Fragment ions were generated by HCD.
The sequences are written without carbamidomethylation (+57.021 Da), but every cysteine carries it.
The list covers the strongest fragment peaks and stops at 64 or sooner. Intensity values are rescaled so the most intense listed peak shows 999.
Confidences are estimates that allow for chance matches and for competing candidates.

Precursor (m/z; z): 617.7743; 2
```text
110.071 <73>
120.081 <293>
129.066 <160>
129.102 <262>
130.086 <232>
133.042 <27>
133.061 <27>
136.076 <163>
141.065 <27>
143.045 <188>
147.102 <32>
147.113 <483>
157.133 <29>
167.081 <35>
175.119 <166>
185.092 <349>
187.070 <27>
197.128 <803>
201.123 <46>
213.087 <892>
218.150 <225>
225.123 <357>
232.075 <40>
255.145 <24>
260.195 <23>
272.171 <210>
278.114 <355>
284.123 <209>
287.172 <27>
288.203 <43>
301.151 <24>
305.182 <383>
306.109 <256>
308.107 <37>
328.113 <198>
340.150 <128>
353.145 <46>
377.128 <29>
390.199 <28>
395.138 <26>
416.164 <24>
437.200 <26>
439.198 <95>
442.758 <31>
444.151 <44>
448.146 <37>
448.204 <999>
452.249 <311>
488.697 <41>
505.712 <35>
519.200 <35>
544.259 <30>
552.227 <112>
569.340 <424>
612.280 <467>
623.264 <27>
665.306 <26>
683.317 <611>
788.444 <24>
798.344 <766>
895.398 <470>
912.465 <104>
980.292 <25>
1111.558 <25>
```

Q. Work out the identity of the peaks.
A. [(147.113, "y1 +K"), (218.150, "y2 +A"), (305.182, "y3 +S"), (452.249, "y4 +F"), (612.280, "y5 +C"), (683.317, "y6 +A"), (798.344, "y7 +D"), (895.398, "y8 +P"), (448.204, "y8++"), (505.712, "y9++ +D"), (225.123, "b2 +[Gln->pyro-Glu]-QI"), (340.150, "b3 +D"), (437.200, "b4 +P"), (552.227, "b5 +D"), (623.264, "b6 +A"), (129.102, "y1-H2O"), (130.086, "y1-NH3"), (201.123, "y2-NH3"), (287.172, "y3-H2O"), (665.306, "y6-H2O"), (439.198, "y8-H2O++"), (197.128, "a2"), (185.092, "DP-CO internal"), (187.070, "DA internal"), (213.087, "DP internal"), (232.075, "AC internal"), (284.123, "PDA internal"), (308.107, "CF internal"), (328.113, "DPD internal"), (377.128, "CFS-H2O internal"), (395.138, "CFS internal"), (444.151, "PDAC internal"), (120.081, "imm(F)"), (133.042, "imm(C(cam))")]

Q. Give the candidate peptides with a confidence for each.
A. [Gln->pyro-Glu]-QIDPDACFSAK
Probability: 0.99

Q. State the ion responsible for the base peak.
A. You are looking at y8++ at m/z 448.204, which corresponds to the last 8 residues (PDACFSAK), charge 2+.

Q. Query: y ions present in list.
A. y1, y2, y3, y4, y5, y6, y7, y8 and y9.